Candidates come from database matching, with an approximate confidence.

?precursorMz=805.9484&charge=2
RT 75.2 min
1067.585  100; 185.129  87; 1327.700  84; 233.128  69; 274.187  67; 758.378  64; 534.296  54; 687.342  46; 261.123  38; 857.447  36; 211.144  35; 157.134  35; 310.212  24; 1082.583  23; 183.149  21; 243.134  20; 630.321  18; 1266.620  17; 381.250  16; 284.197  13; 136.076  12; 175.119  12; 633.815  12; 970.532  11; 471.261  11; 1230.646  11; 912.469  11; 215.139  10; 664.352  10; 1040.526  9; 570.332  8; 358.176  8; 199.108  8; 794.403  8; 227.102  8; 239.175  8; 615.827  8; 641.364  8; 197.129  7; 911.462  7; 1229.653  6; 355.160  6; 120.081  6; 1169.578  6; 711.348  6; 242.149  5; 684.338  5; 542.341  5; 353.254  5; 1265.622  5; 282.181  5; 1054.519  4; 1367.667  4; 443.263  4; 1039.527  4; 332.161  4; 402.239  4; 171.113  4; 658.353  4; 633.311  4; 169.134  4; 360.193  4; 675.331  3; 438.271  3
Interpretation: ALVPYPLVAGPSGDVR
Probability correct: 99%
Other contenders: n/a
PTMs: none | Elemental formula: C74H119N19O21 | Intensity explained: 80% | Bonds covered: 11 of 15 | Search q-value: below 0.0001 | Species: Myxococcus xanthus | Order taken from the database: A1-L2, P11-D14
Ion assignments: 175.119 (y1) | 274.187 (y2) | 630.321 (y6) | 687.342 (y7) | 758.378 (y8) | 857.447 (y9) | 970.532 (y10) | 1067.585 (y11) | 534.296 (y11++) | 1230.646 (y12) | 615.827 (y12++) | 1327.700 (y13) | 664.352 (y13++) | 185.129 (b2) | 284.197 (b3) | 381.250 (b4) | 641.364 (b6) | 157.134 (a2) | 353.254 (a4) | 169.134 (internal-VP-CO) | 171.113 (internal-VA) | 183.149 (internal-PL-CO) | 197.129 (internal-VP) | 211.144 (internal-PL) | 233.128 (internal-PY-CO) | 261.123 (internal-PY) | 310.212 (internal-LVP) | 358.176 (internal-PYP) | 360.193 (internal-VPY) | 438.271 (internal-PLVAG) | 471.261 (internal-PYPL) | 570.332 (internal-PYPLV) | 136.076 (imm. Y)
Apparently also in the isolation window: LETPEQSIMEIYR, charge 2, m/z 804.90; its peaks: 243.134 (b2) | 711.348 (y5) | 911.462 (y7) | 1039.527 (y8) | 1265.622 (y10)

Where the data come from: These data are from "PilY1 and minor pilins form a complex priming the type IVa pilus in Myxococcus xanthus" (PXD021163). In terms of species, the sample is from Myxococcus xanthus DK 1622. Sample details: strain: DK1622 derivative. Digestion protease: trypsin. Instrument of acquisition: Q Exactive.